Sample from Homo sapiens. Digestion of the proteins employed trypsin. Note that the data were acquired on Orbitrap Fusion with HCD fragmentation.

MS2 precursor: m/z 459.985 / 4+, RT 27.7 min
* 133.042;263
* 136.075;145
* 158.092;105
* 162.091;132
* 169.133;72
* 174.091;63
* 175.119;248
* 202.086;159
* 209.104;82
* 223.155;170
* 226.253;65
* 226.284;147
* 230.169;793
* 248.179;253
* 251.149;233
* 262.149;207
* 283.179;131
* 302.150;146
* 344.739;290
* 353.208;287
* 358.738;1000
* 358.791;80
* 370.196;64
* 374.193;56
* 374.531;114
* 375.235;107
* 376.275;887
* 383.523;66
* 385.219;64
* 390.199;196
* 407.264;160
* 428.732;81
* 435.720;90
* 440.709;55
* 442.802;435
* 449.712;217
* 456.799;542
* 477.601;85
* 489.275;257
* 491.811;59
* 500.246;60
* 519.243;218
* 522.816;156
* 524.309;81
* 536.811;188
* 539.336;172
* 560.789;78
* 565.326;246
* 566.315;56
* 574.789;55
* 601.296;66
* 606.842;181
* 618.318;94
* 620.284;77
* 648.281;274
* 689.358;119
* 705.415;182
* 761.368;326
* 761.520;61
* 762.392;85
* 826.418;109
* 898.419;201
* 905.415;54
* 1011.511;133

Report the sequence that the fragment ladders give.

A precursor at m/z 459.985 with charge 4+ means a neutral mass of 1835.911 Da.

y series, reading in from the C-terminus, initial value water plus a proton (19.018):
y1 175.119: +156.101 = R
y2 262.149: +87.030 = S
y3 375.235: +113.086 = L/I
y4 489.275: +114.040 = N
y5 618.318: +129.043 = E
y6 689.358: +71.040 = A
y7 826.418: +137.060 = H
Final y -> MH+: 1010.50 = an unread stretch

b series, read from the N-terminus, beginning at a proton (1.007):
b1 390.199: +389.192 = C(+57.02) with the terminal +229.16
b2 519.243: +129.044 = E
b3 648.281: +129.038 = E
b4 761.368: +113.087 = L/I
b5 898.419: +137.051 = H
b6 1011.511: +113.092 = L/I

The matched sequence, (+229.16)-C(+57.02)EELHLHAENLSR, has a theoretical mass of 1835.915 Da. The ladders do not distinguish L from I.

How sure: 0.99
Fragment ions: y(1)+ at 175.119; y(2)+ at 262.149; y(3)+ at 375.235; y(4)+ at 489.275; y(5)+ at 618.318; y(6)+ at 689.358; y(7)+ at 826.418; b(1)+ at 390.199; b(2)+ at 519.243; b(3)+ at 648.281; b(4)+ at 761.368; b(5)+ at 898.419; b(5)++ at 449.712; b(6)+ at 1011.511; b(7)++ at 574.789; b(7)+++ at 383.523; y(1)-NH3+ at 158.092; y(5)-NH3+ at 601.296; b(5)-H2O++ at 440.709; a(3)+ at 620.284; Imm-C(cam) at 133.042; cleaved tag at 230.169